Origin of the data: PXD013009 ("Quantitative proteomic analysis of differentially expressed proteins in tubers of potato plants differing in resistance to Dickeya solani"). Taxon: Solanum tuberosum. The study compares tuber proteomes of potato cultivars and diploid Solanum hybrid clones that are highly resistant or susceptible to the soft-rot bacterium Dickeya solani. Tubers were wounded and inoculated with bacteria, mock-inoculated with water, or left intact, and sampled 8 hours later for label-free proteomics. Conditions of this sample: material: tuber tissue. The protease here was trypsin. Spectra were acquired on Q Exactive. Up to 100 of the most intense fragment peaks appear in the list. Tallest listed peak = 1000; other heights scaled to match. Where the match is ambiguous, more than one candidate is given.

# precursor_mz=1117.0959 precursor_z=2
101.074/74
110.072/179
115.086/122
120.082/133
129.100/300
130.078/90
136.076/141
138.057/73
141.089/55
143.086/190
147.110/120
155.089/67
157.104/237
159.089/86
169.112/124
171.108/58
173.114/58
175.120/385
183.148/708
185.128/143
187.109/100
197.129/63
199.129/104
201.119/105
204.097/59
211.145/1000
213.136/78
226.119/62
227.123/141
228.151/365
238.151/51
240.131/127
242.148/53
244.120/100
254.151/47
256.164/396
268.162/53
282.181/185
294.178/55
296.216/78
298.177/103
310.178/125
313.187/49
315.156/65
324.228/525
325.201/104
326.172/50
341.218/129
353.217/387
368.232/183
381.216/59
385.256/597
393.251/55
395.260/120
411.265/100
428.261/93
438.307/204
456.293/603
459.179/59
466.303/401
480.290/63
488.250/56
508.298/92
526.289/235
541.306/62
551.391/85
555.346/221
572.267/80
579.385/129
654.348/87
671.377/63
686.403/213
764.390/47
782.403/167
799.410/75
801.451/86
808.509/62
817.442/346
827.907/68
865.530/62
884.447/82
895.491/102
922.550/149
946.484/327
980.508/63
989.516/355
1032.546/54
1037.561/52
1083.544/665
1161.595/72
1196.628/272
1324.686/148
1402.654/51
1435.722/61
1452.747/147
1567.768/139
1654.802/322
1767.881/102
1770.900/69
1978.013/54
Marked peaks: imm. H 110.072; a2 115.086; y1 175.120; internal LP-CO 183.148; internal AL 185.128; internal LP 211.145; b3-H2O 238.151; internal QI 242.148; b3 256.164; internal ALP 282.181; internal LPL 324.228; b4 353.217; y3-NH3 368.232; y3 385.256; a5 438.307; y4 456.293; b5 466.303; internal PLLSD 526.289; a6 551.391; b6 579.385; internal PLLSDQ 654.348; y6 686.403; y7 817.442; y14++ 827.907; y15++ 884.447; y8 946.484; y17-H2O++ 980.508; y17++ 989.516; b10 1037.561; y9 1083.544; y10 1196.628; y11 1324.686; y12-NH3 1435.722; y12 1452.747; y13 1567.768; y14 1654.802; y15 1767.881; y17 1978.013
Call: AALPLLSDQQIHEMMVAPLR (prob. 0.99)
Molecular formula: C98H165N27O28S2
Monoisotopic mass: 2232.1759 Da
Share of listed intensity explained: 62%
Bond coverage: 15 of 19
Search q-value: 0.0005
Residues whose order the peaks leave open: A1-L3, M15-V16, P18-L19